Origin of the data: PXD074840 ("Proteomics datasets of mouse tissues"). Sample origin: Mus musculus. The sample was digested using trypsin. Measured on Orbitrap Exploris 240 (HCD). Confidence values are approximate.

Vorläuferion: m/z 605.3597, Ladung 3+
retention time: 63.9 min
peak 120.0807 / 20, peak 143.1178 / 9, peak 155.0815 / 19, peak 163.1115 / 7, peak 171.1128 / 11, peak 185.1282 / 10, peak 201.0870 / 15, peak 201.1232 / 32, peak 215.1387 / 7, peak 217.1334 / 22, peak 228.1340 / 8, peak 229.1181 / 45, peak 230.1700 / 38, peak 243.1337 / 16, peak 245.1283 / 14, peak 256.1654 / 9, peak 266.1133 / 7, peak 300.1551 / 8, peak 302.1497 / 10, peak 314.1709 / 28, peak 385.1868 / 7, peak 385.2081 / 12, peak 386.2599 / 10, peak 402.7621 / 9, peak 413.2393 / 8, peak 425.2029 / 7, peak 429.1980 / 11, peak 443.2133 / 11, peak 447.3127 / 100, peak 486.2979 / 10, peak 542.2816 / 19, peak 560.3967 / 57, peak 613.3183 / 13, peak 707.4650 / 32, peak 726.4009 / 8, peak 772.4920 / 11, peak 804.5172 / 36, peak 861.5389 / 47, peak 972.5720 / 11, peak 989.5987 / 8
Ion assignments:
447.3127: y2 +K(tmt)A
560.3967: y3 +I
707.4650: y4 +F
804.5172: y5 +P
402.7621: y5++
861.5389: y6 +G
989.5987: y7 +Q
229.1181: b2 +VE
542.2816: b5 +IEA
726.4009: b7 +IA
972.5720: y7-NH3
201.1232: a2
143.1178: internal AV-CO
155.0815: internal GP
171.1128: internal AV
185.1282: internal AI
201.0870: internal EA
215.1387: internal EI-CO
217.1334: internal PF-CO
228.1340: internal VQ
243.1337: internal EI
245.1283: internal PF
256.1654: internal AIA
302.1497: internal GPF
314.1709: internal IEA
385.2081: internal EAIA
443.2133: internal EIEA
120.0807: F immonium
230.1700: whole tag
Matches:
1) VEIEAIAVQGPFIK(tmt)A: 99%
Modifications: a TMT 6/10/11-plex tag on K14 | Chemical formula: C82[13C]4H141N18[15N]O23 | Calculated monoisotopic mass: 1813.0552 Da | Precursor mass error: +1.1 ppm | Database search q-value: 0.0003 | Species: Mus musculus | Measured neutral mass: 1813.057 Da | Order not shown by the fragments: V1-E2, I3-A5, I6-A7, K14-A15